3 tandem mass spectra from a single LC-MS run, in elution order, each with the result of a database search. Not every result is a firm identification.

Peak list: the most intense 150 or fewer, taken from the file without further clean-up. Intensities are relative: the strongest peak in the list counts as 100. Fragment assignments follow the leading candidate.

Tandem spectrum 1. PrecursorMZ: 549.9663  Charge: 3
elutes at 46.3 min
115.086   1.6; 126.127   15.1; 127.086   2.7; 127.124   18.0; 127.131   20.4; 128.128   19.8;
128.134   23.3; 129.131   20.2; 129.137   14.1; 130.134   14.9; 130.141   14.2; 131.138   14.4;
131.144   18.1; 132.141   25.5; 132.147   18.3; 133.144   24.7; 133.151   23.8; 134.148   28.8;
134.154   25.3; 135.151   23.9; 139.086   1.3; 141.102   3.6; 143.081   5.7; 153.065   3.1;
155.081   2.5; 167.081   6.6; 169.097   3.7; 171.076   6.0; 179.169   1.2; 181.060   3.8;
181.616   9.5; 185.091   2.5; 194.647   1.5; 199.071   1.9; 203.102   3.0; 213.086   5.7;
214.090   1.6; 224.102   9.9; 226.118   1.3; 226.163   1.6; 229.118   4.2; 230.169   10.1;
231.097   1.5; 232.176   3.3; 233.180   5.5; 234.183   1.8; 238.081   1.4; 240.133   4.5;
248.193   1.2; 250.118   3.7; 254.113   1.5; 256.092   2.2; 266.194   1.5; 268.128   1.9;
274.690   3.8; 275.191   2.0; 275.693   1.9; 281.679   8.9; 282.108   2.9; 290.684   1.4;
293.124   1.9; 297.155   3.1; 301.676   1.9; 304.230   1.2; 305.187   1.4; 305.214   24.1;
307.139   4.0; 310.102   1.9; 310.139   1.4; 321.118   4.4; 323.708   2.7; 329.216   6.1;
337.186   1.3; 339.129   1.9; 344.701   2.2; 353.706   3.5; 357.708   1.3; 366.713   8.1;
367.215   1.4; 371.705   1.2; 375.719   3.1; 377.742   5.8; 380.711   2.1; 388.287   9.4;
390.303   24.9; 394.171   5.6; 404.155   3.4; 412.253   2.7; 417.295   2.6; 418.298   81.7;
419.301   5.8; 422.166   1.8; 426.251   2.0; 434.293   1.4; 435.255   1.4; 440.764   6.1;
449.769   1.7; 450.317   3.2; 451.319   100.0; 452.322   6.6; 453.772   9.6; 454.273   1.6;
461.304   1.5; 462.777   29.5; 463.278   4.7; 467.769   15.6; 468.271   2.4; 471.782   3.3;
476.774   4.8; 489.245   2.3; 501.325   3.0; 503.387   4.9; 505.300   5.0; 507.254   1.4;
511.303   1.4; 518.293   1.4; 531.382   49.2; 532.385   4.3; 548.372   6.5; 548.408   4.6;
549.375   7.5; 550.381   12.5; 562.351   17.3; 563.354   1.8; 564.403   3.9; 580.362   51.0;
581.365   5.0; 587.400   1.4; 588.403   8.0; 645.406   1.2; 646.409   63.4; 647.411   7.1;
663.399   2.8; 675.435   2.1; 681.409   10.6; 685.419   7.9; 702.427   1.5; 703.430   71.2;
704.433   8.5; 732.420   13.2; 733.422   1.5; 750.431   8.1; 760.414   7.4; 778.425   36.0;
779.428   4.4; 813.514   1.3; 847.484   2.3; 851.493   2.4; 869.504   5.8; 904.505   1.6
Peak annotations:
y1 451.319
b1 418.298
b4 703.430
b3 646.409
y2 580.362
b2 531.382
reporter 134.148
reporter 132.141
reporter 134.154
a1 390.303
reporter 133.144
tag ion 305.214
reporter 135.151
reporter 133.151
reporter 128.134
reporter 127.131
reporter 129.131
reporter 128.128
reporter 132.147
reporter 131.144
reporter 127.124
y2-18 562.351
reporter 126.127
reporter 130.134
reporter 131.138
reporter 130.141
reporter 129.137
y3 681.409
y2-18^2+ 281.679
b4 isotope 704.433
y4-98 750.431
b4-18 685.419
b3 isotope 647.411
y1 isotope 452.322
b6-98 869.504
b1 isotope 419.301
internal TE-18 213.086
y2 isotope 581.365
a2 503.387
b2 isotope 532.385
internal LD 229.118
y4-98^2+ 375.719
internal TE-28 203.102
y3-18 663.399
internal GP-28 127.086
internal GP 155.081
y5-98 847.484
a4 675.435
y2-18 isotope 563.354
y1^2+ 226.163
internal TE-18 isotope 214.090
y6-98 904.505
internal TE 231.097
y2^2+ 290.684
y1-17 434.293
Likeliest peptide: [TMTpro]-LLDGPS[Phospho]TEK[TMTpro], probability 98%
Cleavages seen: 7 of 8
Taxon: Homo sapiens
Observed mass: 1646.877 Da

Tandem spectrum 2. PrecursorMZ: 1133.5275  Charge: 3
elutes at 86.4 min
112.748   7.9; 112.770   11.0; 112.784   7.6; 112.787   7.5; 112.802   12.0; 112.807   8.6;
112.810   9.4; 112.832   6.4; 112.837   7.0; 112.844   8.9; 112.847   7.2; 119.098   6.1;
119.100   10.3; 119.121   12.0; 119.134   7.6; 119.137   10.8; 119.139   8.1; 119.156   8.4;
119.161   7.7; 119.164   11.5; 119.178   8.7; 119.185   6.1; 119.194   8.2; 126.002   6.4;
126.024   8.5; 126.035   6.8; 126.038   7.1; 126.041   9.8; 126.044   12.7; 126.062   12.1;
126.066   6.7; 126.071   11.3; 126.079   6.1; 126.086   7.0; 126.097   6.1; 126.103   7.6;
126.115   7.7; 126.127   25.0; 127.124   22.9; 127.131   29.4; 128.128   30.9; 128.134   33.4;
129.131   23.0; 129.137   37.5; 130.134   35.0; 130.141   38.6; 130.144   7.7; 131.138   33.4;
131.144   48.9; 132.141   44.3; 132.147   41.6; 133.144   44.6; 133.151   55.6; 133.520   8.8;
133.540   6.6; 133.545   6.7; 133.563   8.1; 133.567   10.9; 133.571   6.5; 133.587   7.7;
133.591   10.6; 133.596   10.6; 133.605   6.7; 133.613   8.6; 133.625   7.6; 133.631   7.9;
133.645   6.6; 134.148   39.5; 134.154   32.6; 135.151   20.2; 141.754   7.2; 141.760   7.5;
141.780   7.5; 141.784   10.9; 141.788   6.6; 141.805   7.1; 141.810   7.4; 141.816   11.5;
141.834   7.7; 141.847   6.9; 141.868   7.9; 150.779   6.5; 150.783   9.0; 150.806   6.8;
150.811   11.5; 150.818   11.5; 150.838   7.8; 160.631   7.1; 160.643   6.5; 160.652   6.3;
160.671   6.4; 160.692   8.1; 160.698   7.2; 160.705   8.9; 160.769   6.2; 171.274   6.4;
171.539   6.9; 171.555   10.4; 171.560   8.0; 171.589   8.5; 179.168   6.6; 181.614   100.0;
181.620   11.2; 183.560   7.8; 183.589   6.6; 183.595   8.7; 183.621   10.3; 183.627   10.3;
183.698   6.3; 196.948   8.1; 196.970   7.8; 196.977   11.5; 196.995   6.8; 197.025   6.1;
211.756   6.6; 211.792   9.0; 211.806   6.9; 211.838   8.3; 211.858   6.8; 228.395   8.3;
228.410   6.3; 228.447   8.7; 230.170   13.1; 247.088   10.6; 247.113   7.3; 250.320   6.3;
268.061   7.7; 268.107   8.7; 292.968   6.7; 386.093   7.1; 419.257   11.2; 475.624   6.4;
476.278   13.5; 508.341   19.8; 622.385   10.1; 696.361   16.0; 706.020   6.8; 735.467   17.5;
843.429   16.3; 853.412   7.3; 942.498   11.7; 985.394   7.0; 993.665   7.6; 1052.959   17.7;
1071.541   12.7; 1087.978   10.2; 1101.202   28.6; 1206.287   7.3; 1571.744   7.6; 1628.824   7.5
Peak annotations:
reporter 133.151
reporter 131.144
reporter 133.144
reporter 132.141
reporter 132.147
reporter 134.148
reporter 130.141
reporter 129.137
reporter 130.134
reporter 128.134
reporter 131.138
reporter 134.154
reporter 128.128
reporter 127.131
reporter 126.127
reporter 129.131
reporter 127.124
reporter 135.151
y2 508.341
b16-17^2+ 1052.959
y4 735.467
b5 843.429
b4 696.361
b2 476.278
b7 1071.541
b6 942.498
b1 419.257
b17-18^2+ 1087.978
y3 622.385
reporter 126.115
reporter 130.144
b12^2+ 853.412
Likeliest peptide: [TMTpro]-NGYGFVEFEDSRDADDAVY[Phospho]ELNGK[TMTpro], probability 60%; or [TMTpro]-NGYGFVEFEDS[Phospho]RDADDAVYELNGK[TMTpro], probability 25%
Same sequence; the site is what is uncertain.
Taxon: Homo sapiens
Observed mass: 3397.561 Da

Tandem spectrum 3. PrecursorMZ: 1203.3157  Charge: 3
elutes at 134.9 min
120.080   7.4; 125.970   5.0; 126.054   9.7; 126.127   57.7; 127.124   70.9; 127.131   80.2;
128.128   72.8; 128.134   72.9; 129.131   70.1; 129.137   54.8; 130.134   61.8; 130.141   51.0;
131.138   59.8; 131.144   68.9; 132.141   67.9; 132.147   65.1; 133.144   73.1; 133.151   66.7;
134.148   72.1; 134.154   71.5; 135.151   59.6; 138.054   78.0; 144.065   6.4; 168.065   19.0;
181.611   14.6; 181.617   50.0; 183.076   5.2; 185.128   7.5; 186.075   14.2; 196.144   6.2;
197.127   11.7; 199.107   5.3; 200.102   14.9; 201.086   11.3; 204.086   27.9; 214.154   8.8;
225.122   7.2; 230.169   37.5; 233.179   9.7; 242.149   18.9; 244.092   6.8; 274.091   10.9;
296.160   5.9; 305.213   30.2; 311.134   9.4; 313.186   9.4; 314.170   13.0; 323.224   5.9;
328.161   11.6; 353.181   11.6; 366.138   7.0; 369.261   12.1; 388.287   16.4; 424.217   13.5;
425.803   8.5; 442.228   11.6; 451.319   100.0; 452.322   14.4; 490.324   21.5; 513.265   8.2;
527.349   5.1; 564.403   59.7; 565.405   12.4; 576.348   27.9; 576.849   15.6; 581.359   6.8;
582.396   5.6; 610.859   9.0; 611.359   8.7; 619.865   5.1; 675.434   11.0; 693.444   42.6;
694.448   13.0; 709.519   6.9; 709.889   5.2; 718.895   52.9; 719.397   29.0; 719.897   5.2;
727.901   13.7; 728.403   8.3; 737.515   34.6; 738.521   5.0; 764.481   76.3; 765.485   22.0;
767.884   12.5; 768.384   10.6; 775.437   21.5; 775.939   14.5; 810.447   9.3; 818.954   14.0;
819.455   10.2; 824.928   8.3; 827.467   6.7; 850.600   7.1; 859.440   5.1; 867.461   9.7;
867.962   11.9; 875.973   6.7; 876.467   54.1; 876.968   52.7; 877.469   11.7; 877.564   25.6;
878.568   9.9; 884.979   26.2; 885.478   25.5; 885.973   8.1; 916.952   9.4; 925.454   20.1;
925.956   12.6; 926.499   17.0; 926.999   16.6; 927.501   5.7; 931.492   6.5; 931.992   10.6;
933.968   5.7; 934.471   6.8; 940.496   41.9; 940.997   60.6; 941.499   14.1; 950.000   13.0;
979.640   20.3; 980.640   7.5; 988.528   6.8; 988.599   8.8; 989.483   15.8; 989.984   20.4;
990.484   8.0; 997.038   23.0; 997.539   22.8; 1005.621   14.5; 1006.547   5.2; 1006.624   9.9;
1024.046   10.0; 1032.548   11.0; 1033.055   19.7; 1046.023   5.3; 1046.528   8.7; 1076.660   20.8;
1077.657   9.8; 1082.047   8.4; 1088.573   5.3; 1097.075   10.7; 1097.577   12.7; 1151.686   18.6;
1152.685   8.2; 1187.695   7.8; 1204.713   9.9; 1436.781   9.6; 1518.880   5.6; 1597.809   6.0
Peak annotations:
y1 451.319
reporter 127.131
y4 764.481
reporter 133.144
reporter 128.134
reporter 128.128
reporter 134.148
reporter 134.154
reporter 127.124
reporter 129.131
reporter 131.144
reporter 132.141
reporter 133.151
reporter 132.147
reporter 130.134
b12-98^2+ isotope 940.997
reporter 131.138
y2 564.403
reporter 135.151
reporter 126.127
reporter 129.137
b11-98^2+ 876.467
b8-98^2+ 718.895
b11-98^2+ isotope 876.968
reporter 130.141
y3 693.444
b12-98^2+ 940.496
b1 737.515
tag ion 305.213
b8-98^2+ isotope 719.397
b5^2+ 576.348
y5 877.564
b13-98^2+ 997.038
b13-98^2+ isotope 997.539
y4 isotope 765.485
b3^2+ 490.324
b9-98^2+ 775.437
y7 1076.660
b12^2+ isotope 989.984
b3 979.640
b11^2+ 925.454
b14-98^2+ isotope 1033.055
internal QI 242.149
b5 1151.686
b12^2+ 989.483
b5^2+ isotope 576.849
internal QA 200.102
b9-98^2+ isotope 775.939
y6 1005.621
y1 isotope 452.322
b12-98^2+ 2nd isotope 941.499
b10-98^2+ 818.954
internal IAE 314.170
y3 isotope 694.448
b15-98^2+ isotope 1097.577
b11^2+ isotope 925.956
b8^2+ 767.884
y2 isotope 565.405
b1^2+ 369.261
b11-98^2+ 2nd isotope 877.469
internal QIAE 442.228
internal QAQ 328.161
internal AE 201.086
b14-98^2+ 1032.548
y3-18 675.434
b15-98^2+ 1097.075
b8^2+ isotope 768.384
b10-98^2+ isotope 819.455
y5 isotope 878.568
y6 isotope 1006.624
y7 isotope 1077.657
b8-98 1436.781
internal QIA 313.186
b6-98^2+ 610.859
y6-17 988.599
internal QI-28 214.154
b6-98^2+ isotope 611.359
b13^2+ isotope 1046.528
b2^2+ 425.803
b5 isotope 1152.685
b12^2+ 2nd isotope 990.484
y8-17 1187.695
b3 isotope 980.640
internal IA 185.128
b2 850.600
a1 709.519
internal DQ 244.092
internal IAE-18 296.160
b13^2+ 1046.023
internal AE-18 183.076
b8-98^2+ 2nd isotope 719.897
b1 isotope 738.521
Likeliest peptide: [TMTpro]-K[TMTpro]LEGDS[Phospho]TDLSDQIAELQAQIAELK[TMTpro], probability 70%; or [TMTpro]-K[TMTpro]LEGDST[Phospho]DLSDQIAELQAQIAELK[TMTpro], probability 30%
Same sequence; the site is what is uncertain.
Taxon: Homo sapiens
Observed mass: 3606.925 Da

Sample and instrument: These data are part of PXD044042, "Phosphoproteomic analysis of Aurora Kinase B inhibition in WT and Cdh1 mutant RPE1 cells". Sample species: Homo sapiens. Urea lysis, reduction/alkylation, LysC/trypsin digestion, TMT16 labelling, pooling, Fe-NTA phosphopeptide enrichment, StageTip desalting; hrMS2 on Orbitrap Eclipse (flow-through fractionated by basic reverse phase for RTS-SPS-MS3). Sample conditions: strain: RPE1; material: cells; tmt mix: wild type and Cdh1 mutant, barasertib and untreated. For digestion, trypsin was used. These are HCD spectra acquired on Orbitrap Eclipse.